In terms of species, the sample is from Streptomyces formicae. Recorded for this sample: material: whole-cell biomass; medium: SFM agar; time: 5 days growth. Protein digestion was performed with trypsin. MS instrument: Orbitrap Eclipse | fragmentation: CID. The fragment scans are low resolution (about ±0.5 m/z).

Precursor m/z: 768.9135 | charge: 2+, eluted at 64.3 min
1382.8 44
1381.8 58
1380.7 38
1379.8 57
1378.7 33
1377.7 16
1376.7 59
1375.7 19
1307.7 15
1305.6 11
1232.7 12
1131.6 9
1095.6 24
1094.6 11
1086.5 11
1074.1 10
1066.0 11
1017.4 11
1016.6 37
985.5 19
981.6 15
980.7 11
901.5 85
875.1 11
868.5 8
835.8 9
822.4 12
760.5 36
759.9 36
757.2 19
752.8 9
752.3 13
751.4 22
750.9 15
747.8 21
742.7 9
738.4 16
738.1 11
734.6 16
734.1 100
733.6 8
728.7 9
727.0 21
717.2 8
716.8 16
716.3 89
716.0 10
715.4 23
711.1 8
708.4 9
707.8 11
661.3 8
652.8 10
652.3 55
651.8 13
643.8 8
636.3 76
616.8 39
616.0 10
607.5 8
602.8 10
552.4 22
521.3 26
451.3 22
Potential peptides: {"[TMTpro]-TDDWYTK[TMTpro]": "almost certain"}
Modified residues: a TMTpro tag on the N-terminus and a TMTpro tag on K7
Theoretical neutral mass: 1535.8117 Da
Matched intensity: 26%
Backbone bonds with an ion: 6 of 6
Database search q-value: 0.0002
Residues whose order the peaks leave open: none
Peak identities: 451.3 y1, 521.3 b2, 552.4 y2, 636.3 b3, 715.4 y3, 759.9 precursor-H2O++, 822.4 b4, 901.5 y4, 985.5 b5, 1016.6 y5, 1017.4 y5 iso1, 1086.5 b6, 1131.6 y6